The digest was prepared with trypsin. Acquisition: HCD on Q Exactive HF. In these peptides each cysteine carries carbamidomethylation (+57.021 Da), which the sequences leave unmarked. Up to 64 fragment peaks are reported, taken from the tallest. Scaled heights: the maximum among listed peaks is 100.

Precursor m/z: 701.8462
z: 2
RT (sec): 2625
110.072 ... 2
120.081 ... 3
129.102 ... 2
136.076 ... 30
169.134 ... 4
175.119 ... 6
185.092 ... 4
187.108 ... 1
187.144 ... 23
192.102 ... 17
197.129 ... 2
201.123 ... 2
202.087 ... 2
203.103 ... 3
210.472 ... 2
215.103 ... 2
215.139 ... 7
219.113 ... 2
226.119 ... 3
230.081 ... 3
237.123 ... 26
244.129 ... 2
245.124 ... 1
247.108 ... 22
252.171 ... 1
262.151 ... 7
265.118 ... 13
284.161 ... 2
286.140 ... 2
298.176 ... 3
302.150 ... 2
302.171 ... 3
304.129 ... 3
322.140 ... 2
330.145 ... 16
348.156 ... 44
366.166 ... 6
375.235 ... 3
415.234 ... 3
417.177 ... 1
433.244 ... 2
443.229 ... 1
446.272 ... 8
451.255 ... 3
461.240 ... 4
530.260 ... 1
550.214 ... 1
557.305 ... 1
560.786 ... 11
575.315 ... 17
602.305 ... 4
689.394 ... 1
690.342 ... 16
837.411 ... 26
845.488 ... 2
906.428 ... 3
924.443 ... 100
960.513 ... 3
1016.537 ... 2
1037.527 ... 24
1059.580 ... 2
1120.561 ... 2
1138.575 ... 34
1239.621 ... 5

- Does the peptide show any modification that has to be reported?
  Modifications to report: none.

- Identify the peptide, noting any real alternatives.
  {"YTTISFDEAISR": 0.99}

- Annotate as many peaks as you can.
  y(1) at 175.119; y(2) at 262.151; y(3) at 375.235; y(4) at 446.272; y(5) at 575.315; y(6) at 690.342; y(7) at 837.411; y(8) at 924.443; y(9) at 1037.527; y(10) at 1138.575; y(11) at 1239.621; b(2) at 265.118; b(3) at 366.166; y(2)-NH3 at 245.124; y(5)-H2O at 557.305; y(8)-H2O at 906.428; y(10)-H2O at 1120.561; y(10)-H2O 2+ at 560.786; b(2)-H2O at 247.108; b(3)-H2O at 348.156; b(4)-H2O at 461.240; a(2) at 237.123; int. TT-H2O at 185.092; int. TI-CO at 187.144; int. TI-H2O at 197.129; int. IS at 201.123; int. TT at 203.103; int. TI at 215.139; int. TIS-H2O at 284.161; int. TIS at 302.171; imm(F) at 120.081; imm(Y) at 136.076